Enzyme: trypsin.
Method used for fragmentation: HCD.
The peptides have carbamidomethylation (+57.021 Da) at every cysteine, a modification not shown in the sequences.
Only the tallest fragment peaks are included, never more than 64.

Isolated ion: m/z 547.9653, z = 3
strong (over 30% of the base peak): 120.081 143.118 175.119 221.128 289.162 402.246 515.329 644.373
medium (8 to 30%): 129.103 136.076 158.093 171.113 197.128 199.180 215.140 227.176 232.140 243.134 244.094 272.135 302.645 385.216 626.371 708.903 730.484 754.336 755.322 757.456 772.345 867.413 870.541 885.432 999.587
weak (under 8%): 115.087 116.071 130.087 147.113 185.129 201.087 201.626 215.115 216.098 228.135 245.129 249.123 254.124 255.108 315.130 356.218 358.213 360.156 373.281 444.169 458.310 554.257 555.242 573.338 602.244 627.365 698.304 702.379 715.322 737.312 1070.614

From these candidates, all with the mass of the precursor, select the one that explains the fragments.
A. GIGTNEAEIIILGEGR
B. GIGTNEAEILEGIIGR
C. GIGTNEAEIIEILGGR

Best fit: C
Counting the matched b and y ions gives 11 for A, 13 for B and 15 for C.

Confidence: confident
Fragment ions:
m/z 143.118: a2
m/z 158.093: y1-NH3
m/z 171.113: b2
m/z 175.119: y1
m/z 199.180: int II-CO
m/z 201.087: int EA
m/z 201.626: y4^2
m/z 215.115: y2-NH3
m/z 215.140: int EI-CO
m/z 216.098: int TN
m/z 227.176: int II
m/z 228.135: b3
m/z 232.140: y2
m/z 243.134: int EI
m/z 244.094: int NE
m/z 272.135: y3-NH3
m/z 289.162: y3
m/z 315.130: int NEA
m/z 356.218: int EII
m/z 385.216: y4-NH3
m/z 402.246: y4
m/z 444.169: int NEAE
m/z 515.329: y5
m/z 554.257: b6-H2O
m/z 555.242: b6-NH3
m/z 644.373: y6
m/z 754.336: b8-H2O
m/z 755.322: b8-NH3
m/z 757.456: y7
m/z 772.345: b8
m/z 867.413: b9-H2O
m/z 870.541: y8
m/z 885.432: b9
m/z 999.587: y9
m/z 1070.614: y10